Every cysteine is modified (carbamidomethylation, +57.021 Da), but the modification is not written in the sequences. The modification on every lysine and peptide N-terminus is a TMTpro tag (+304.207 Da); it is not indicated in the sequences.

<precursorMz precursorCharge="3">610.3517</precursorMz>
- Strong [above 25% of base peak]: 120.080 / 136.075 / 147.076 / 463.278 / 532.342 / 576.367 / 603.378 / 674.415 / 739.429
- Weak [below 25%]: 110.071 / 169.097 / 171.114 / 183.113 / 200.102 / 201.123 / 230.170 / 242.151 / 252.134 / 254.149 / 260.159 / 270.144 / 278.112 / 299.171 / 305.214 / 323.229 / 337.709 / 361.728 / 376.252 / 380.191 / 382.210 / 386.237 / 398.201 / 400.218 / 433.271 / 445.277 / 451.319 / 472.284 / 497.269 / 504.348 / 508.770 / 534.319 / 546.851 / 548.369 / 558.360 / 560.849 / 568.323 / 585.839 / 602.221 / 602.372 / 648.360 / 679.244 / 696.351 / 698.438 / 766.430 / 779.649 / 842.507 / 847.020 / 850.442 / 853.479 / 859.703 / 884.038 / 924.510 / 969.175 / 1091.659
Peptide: AGVAAPATQVAQVTLQ
Match confidence: secure, 99%
Mods: only the fixed ones; Calculated monoisotopic mass: 1828.0379 Da; Precursor error: -2.5 ppm; Matched intensity: 45%; Bonds covered: 8 of 15; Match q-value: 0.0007; Protein match: Plectin (PLEC, Q15149); Location: 631-646; Species: Homo sapiens; Neutral mass: 1828.033 Da; Residues the ladder does not order: P6-A7, T8-T14
Interpreted peaks:
ion	m/z
y1	147.076
y2-H2O	242.151
int PAT-H2O	252.134
y2	260.159
int PAT	270.144
int QVA	299.171
tag ion	305.214
b1	376.252
int PATQ	398.201
int ATQV	400.218
b2	433.271
int PATQV	497.269
a3	504.348
b3	532.342
b4	603.378
b5	674.415
b7	842.507

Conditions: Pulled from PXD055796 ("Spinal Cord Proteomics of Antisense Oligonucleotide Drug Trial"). The sample was prepared from Homo sapiens. Sample details: run type: fraction series; material: spinal cord tissue; extract: high-pH reversed-phase peptide fraction; fraction: 86. The peptides come from proteins digested with trypsin. The mass spectrometer used was Orbitrap Astral, with HCD as the fragmentation method.